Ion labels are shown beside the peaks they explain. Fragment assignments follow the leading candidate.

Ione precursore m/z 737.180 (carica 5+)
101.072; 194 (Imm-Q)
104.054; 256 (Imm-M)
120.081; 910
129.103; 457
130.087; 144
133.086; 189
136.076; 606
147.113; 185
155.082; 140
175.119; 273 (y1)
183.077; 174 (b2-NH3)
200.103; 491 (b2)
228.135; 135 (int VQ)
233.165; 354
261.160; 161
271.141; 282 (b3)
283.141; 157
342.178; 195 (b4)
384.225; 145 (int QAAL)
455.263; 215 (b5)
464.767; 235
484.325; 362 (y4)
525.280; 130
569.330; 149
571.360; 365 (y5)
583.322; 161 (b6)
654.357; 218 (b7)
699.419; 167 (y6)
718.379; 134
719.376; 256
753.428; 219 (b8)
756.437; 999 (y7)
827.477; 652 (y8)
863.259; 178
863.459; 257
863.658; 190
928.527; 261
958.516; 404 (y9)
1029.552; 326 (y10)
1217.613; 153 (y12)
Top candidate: AQAALQAVNSVQSGN[Deamidated]LALAASAAAVDAGMAMAGQSPVLR - 0.35; or AQAALQAVN[Deamidated]SVQSGNLALAASAAAVDAGMAMAGQSPVLR - 0.30; or AQAALQAVNSVQ[Deamidated]SGNLALAASAAAVDAGMAMAGQSPVLR - 0.20
These differ only in where the modification sits.
Source protein: Polypyrimidine tract-binding protein 1 (PTBP1, P26599)

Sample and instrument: The material is from Homo sapiens. The study maps proteome changes in primary human peripheral blood mononuclear cells after inflammatory stimulation and after treatment of activated cells with the glucocorticoid dexamethasone. This dataset holds the nuclear protein fraction of stimulated, dexamethasone-treated cells from three donors, each split into four fractions and measured twice. Primary PBMCs stimulated and dexamethasone-treated; nuclear proteins extracted and fractionated into four fractions; shotgun LC-MS/MS on a Q Exactive. Proteolytic enzyme: trypsin. The data were collected using HCD fragmentation.